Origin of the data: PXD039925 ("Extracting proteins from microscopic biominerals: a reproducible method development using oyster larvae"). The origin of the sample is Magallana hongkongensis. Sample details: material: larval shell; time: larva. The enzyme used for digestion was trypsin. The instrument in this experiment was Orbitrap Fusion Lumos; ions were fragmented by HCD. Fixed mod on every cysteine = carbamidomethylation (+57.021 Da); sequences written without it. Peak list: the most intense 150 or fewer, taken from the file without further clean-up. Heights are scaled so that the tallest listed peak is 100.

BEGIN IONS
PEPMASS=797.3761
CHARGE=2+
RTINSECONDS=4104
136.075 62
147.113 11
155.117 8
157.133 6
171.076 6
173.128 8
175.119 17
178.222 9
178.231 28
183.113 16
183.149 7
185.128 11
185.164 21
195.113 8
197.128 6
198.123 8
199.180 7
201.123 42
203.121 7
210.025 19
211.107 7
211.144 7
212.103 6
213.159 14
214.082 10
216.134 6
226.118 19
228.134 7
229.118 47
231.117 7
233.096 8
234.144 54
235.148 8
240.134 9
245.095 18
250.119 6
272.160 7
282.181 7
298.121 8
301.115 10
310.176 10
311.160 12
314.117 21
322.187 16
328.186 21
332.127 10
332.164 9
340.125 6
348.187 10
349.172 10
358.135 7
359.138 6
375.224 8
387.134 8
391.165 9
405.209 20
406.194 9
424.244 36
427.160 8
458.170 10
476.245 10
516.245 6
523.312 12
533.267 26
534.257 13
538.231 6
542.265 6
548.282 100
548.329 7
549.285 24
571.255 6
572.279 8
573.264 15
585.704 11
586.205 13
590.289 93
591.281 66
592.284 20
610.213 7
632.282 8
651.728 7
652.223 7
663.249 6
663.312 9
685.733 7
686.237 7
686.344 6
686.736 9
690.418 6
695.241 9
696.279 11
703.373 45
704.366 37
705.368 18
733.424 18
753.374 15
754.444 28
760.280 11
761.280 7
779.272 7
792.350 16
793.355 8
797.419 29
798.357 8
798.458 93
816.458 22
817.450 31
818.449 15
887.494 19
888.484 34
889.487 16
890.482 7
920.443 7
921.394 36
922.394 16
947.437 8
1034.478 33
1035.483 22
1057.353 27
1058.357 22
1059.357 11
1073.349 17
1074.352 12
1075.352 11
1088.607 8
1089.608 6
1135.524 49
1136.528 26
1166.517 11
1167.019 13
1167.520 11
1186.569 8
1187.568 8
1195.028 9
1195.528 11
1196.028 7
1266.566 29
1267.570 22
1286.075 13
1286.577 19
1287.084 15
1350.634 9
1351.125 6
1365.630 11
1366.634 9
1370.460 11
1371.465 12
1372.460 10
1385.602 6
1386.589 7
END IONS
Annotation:
175.119,y1 +R
322.187,y2 +F
548.282,y4 +PE
663.312,y5 +D
792.350,y6 +E
921.394,y7 +E
1034.478,y8 +L
1135.524,y9 +T
1266.566,y10 +M
1365.630,y11 +V
229.118,b2 +EV
328.186,b3 +V
211.107,b2-H2O
310.176,b3-H2O
542.265,b5-H2O
201.123,a2
332.164,internal-VMT
549.285,y4 M+1
793.355,y6 M+1
922.394,y7 M+1
1035.483,y8 M+1
1136.528,y9 M+1
1267.570,y10 M+1
1366.634,y11 M+1
What it could be:
#1 EVVMTLEEDPEFR	0.99
Chemical formula: C69H108N16O25S
Calculated monoisotopic mass: 1592.7392 Da
Backbone bonds with an ion: 10 of 12
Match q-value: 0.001